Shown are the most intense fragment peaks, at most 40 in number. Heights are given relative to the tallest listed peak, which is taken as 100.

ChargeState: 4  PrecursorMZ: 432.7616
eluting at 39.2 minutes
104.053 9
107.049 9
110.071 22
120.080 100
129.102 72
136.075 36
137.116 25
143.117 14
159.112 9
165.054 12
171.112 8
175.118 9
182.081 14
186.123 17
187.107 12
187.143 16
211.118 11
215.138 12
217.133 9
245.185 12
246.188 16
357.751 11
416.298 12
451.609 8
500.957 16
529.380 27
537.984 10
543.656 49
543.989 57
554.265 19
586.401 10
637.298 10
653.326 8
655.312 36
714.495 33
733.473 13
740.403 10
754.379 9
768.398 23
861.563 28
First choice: VARPGGDTIFGKIIRK
Reliability: 99%
Modifications: none
Elemental formula: C78H134N24O20
Calculated monoisotopic mass: 1727.0206 Da
Precursor mass error: -1.9 ppm
Share of listed intensity explained: 51%
Bond coverage: 7 of 15
Precursor neutral mass: 1727.017 Da
Order taken from the database: R3-T8, G11-K12, I14-K16
Annotation:
104.053 9 [?]
107.049 9 [?]
110.071 22 [?]
120.080 100 [immonium F]
129.102 72 [y1-H2O]
136.075 36 [?]
137.116 25 [?]
143.117 14 [a2]
159.112 9 [?]
165.054 12 [?]
171.112 8 [b2]
175.118 9 [?]
182.081 14 [?]
186.123 17 [?]
187.107 12 [?]
187.143 16 [?]
211.118 11 [?]
215.138 12 [?]
217.133 9 [?]
245.185 12 [?]
246.188 16 [?]
357.751 11 [y6 2+]
416.298 12 [y3]
451.609 8 [?]
500.957 16 [?]
529.380 27 [y4]
537.984 10 [?]
543.656 49 [y15 3+]
543.989 57 [y15 3+ 13C]
554.265 19 [?]
586.401 10 [?]
637.298 10 [?]
653.326 8 [?]
655.312 36 [?]
714.495 33 [y6]
733.473 13 [?]
740.403 10 [?]
754.379 9 [b8]
768.398 23 [?]
861.563 28 [y7]

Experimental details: The sample analysed here came from Homo sapiens. Sample conditions: material: cell lysate; method: SILAC, Q Exactive; silac pair: MCF-10A vs MCF-7. Fragmentation = HCD.